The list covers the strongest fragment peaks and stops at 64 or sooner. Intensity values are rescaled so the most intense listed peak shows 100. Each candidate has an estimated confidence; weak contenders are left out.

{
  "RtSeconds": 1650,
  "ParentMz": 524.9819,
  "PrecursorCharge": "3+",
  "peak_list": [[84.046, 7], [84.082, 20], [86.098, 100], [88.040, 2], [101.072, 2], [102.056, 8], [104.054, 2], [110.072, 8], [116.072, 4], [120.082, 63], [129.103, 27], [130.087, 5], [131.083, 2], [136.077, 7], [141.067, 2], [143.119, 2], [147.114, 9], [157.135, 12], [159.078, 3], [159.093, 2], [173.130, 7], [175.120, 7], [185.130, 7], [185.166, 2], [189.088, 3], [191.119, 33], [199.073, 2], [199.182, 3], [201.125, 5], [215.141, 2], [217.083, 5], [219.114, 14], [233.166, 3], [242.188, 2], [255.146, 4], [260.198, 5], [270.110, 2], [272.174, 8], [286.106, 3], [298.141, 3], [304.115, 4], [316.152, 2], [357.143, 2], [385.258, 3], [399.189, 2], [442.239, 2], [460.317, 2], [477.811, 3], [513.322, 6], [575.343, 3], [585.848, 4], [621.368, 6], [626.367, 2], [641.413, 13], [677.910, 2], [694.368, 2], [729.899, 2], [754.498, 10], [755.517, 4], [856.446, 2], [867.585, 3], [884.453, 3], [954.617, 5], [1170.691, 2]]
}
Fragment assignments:
175.120,y1+ +R
272.174,y2+ +P
385.258,y3+ +I
513.322,y4+ +Q
641.413,y5+ +K
754.498,y6+ +I
867.585,y7+ +L
954.617,y8+ +S
477.811,y8++
1170.691,y10+ +SE
585.848,y10++
621.368,y11++ +A
677.910,y12++ +L
219.114,b2+ +AF
255.146,y2-NH3+
191.119,a2+
131.083,AS-CO internal
141.067,AS-H2O internal
157.135,LA-CO internal
159.078,AS internal
173.130,SL-CO internal
185.130,LA internal
189.088,SE-CO internal
199.073,SE-H2O internal
201.125,SL internal
217.083,SE internal
242.188,IK internal
286.106,SES-H2O internal
304.115,SES internal
84.046,immonium E-H2O
84.082,immonium K-NH3
86.098,immonium L/I
101.072,immonium Q
102.056,immonium E
120.082,immonium F
Best candidate: AFLASESLIKQIPR, probability 0.99
Chemical formula: C72H121N19O20 | Calculated monoisotopic mass: 1571.9035 Da | Error: +12.9 ppm | Intensity explained: 77% | Cleavages seen: 11 of 13 | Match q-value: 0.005 | Peptide ends: one end was not made by the enzyme | Residues whose order the peaks leave open: A1-F2, S5-E6

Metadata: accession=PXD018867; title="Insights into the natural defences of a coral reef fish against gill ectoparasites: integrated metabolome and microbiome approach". Sample details: material: gill mucus. The protein sample was treated with trypsin for digestion. Recorded with HCD fragmentation (instrument: Q Exactive).